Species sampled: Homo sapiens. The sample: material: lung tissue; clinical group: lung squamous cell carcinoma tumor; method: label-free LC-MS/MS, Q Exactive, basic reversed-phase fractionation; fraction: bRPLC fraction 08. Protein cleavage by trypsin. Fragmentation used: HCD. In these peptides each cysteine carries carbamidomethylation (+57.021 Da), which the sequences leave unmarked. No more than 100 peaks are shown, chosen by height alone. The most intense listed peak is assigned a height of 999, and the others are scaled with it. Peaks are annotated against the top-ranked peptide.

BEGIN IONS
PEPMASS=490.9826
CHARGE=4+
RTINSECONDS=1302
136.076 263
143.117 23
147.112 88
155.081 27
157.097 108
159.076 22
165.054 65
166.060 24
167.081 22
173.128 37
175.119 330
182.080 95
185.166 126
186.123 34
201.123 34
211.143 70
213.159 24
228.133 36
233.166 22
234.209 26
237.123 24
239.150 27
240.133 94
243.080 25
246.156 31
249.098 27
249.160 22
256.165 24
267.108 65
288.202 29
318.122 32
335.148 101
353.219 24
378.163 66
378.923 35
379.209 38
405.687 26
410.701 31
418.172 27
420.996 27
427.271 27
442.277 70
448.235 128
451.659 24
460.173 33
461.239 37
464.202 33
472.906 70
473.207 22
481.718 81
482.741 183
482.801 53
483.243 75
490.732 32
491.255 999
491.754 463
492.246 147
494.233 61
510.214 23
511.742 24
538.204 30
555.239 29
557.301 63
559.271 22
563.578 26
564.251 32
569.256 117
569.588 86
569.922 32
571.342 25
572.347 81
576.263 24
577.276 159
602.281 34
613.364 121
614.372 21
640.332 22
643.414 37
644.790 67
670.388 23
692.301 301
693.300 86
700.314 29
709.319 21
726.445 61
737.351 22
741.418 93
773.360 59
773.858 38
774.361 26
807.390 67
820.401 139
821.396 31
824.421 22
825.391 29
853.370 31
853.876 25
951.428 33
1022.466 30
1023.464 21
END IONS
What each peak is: 175.119: y(1) | 335.148: y(2) | 448.235: y(3) | 577.276: y(4) | 692.301: y(5) | 820.401: y(6) | 410.701: y(6)^2+ | 951.428: y(7) | 1022.466: y(8) | 511.742: y(8)^2+ | 576.263: y(9)^2+ | 644.790: y(10)^2+ | 709.319: y(11)^2+ | 473.207: y(11)^3+ | 773.360: y(12)^2+ | 853.370: y(13)^2+ | 569.256: y(13)^3+ | 602.281: y(14)^3+ | 157.097: b(1) | 256.165: b(2) | 318.122: y(2)-NH3 | 559.271: y(4)-H2O | 700.314: y(11)-H2O^2+ | 418.172: int. CKE | 569.588: y(13)^3+ 13C | 569.922: y(13)^3+ 13C2 | 693.300: y(5) 13C | 773.858: y(12)^2+ 13C | 774.361: y(12)^2+ 13C2 | 853.876: y(13)^2+ 13C | 1023.464: y(8) 13C
ID: (+43.01)-LVCKEHEAMKDELCR
Chance of being right: 99%
Could also be: none found
Modified residues: carbamylation on the N-terminus; Formula: C79H133N25O27S3; Intensity explained: 31%; Protein: Microfibrillar-associated protein 5 (MFAP5, Q13361); Residues: 127-141; Species: Homo sapiens